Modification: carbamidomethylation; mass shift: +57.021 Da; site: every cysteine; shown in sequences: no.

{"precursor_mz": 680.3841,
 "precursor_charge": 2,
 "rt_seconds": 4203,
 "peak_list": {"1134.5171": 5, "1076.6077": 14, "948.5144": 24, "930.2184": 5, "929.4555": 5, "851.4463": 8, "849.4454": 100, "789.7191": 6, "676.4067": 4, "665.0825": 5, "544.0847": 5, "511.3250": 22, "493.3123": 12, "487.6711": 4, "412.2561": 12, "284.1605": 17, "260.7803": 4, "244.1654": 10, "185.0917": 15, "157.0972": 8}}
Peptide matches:
1. SPVKVPAEYTLR [90%]
Modifications: none; Chemical formula: C62H102N16O18; Monoisotopic mass: 1358.7558 Da; Error: -1.6 ppm; Matched intensity: 79%; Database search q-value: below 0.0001; Species: Aquifex aeolicus; Order not shown by the fragments: S1-P2, P6-R12
Fragment matches: a2+ (157.0972), b2+ (185.0917), b3+ (284.1605), b4+ (412.2561), b5-H2O+ (493.3123), b5+ (511.3250), y7+ (849.4454), y8+ (948.5144), y9+ (1076.6077)

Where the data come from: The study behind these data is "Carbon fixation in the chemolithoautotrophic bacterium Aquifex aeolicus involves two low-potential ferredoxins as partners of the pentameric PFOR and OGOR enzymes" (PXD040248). The sample was obtained from Aquifex aeolicus. Conditions of this sample: strain: VF5; material: cells; medium: SME mineral medium with H2/CO2 and thiosulfate; time: late exponential phase; extract: soluble fraction. The peptides come from proteins digested with trypsin. Tandem mass spectra were obtained on Q Exactive by means of HCD fragmentation.